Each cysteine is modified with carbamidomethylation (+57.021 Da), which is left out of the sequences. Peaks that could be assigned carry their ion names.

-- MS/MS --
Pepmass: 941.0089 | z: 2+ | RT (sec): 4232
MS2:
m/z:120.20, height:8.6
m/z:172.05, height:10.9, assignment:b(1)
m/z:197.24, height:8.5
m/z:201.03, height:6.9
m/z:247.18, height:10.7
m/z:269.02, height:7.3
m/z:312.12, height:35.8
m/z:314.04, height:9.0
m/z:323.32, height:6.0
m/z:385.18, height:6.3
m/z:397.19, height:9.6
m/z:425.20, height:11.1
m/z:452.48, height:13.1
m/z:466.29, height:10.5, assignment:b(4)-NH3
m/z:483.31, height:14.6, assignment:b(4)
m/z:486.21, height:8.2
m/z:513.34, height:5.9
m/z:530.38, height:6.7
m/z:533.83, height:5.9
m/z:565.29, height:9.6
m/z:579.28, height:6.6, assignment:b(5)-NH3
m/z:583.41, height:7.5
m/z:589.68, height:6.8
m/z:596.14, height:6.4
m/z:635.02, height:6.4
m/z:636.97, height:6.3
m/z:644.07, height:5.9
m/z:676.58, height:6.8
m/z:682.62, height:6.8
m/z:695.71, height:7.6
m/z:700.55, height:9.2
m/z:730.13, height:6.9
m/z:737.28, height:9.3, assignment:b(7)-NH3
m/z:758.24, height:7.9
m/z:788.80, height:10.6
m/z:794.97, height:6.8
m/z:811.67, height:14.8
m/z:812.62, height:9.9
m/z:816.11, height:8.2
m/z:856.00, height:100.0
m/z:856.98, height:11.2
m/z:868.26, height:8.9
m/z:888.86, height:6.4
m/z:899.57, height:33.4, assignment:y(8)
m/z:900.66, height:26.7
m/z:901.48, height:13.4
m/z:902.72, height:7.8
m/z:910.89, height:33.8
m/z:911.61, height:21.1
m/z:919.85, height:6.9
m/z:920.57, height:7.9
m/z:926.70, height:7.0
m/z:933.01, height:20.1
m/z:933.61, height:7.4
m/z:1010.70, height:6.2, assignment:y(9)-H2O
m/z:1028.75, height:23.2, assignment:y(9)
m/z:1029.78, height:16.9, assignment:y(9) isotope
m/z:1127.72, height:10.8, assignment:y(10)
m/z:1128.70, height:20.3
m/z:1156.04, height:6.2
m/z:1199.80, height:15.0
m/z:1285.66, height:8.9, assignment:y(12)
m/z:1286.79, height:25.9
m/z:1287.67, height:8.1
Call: [+43.0058]-QPVDISAVEPASEIVKR [fairly high, 90%]
Mods: carbamylation on the N-terminus | Molecular formula: C81H137N23O28 | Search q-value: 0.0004 | Protein's organism: Methylorubrum extorquens | Neutral mass: 1880.003 Da

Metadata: Organism: Methylorubrum extorquens PA1. Conditions of this sample: strain: PA1; material: bacterial cells. The proteins underwent trypsin digestion. Tandem mass spectra were obtained on Orbitrap Fusion by means of HCD fragmentation. Fragment m/z values are accurate only to about 0.5.